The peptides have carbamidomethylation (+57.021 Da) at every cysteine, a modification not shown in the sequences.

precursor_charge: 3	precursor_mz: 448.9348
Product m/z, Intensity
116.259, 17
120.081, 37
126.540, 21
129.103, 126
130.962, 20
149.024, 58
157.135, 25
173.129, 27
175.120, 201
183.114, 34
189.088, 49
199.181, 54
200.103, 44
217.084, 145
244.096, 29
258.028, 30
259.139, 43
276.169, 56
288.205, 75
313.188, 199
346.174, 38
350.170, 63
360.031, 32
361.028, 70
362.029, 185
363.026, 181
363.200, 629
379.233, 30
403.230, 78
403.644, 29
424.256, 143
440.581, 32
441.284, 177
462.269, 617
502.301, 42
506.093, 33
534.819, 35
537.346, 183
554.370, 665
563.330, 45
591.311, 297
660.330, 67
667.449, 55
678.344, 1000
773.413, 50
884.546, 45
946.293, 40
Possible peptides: {"KLAQLLSEVSTR": "99%"}
Precursor mass error: +3.9 ppm | Explained intensity: 76% | Source protein: UPF0606 protein KIAA1549 (KIAA1549, Q9HCM3) | Location: 1195-1206
Matched peaks: {"y6": 678.344, "b5": 554.370, "y3": 363.200, "y4": 462.269, "y5": 591.311, "y1": 175.120, "int LAQ": 313.188, "b5-NH3": 537.346, "b4": 441.284, "int SE": 217.084, "b4-NH3": 424.256, "y6-H2O": 660.330, "y2": 276.169, "b6": 667.449, "y7-H2O": 773.413, "int ST": 189.088, "int AQ": 200.103, "y2-NH3": 259.139, "y3-NH3": 346.174}

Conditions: This sample is of Homo sapiens origin. Digestion protease: trypsin. Fragmented using HCD.